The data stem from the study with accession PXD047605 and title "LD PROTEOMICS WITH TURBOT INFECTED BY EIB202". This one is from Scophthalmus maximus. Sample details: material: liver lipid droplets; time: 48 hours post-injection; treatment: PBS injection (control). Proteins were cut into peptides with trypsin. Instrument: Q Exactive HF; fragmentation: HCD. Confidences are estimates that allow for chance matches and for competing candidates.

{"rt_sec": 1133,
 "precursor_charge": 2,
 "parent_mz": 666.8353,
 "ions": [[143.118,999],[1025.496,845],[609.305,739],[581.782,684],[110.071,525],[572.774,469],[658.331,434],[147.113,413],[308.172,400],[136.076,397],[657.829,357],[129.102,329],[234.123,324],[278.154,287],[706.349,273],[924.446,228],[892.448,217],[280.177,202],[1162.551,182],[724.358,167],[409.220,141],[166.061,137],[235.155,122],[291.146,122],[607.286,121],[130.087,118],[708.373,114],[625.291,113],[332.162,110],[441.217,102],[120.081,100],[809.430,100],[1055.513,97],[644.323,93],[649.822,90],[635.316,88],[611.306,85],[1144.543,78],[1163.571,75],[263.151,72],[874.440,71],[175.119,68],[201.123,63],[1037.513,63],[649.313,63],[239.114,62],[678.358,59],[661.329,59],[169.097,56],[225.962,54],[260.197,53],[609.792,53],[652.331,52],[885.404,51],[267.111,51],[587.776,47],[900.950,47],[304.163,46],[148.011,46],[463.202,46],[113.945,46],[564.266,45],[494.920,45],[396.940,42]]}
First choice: (cam)-IHTDTVPAYMK
Probability: 75%
Neutral mass: 1331.656 Da
Peak annotations: imm H at 110.071, y1-H2O at 129.102, y1-NH3 at 130.087, imm Y at 136.076, a1 at 143.118, y1 at 147.113, int(PA) at 169.097, int(TV) at 201.123, int(HT) at 239.114, y2 at 278.154, a2 at 280.177, b2 at 308.172, int(PAY) at 332.162, b3 at 409.220, y3 at 441.217, int(PAYM) at 463.202, y10-H2O++ at 572.774, y10++ at 581.782, b5-H2O at 607.286, y5 at 609.305, b5 at 625.291, precursor-H2O++ at 657.829, precursor-NH3++ at 658.331, b6-H2O at 706.349, y6 at 708.373, b6 at 724.358, y7 at 809.430, b8-H2O at 874.440, b8 at 892.448, y8 at 924.446, y9 at 1025.496, b9-H2O at 1037.513, b9 at 1055.513, y10-H2O at 1144.543, y10 at 1162.551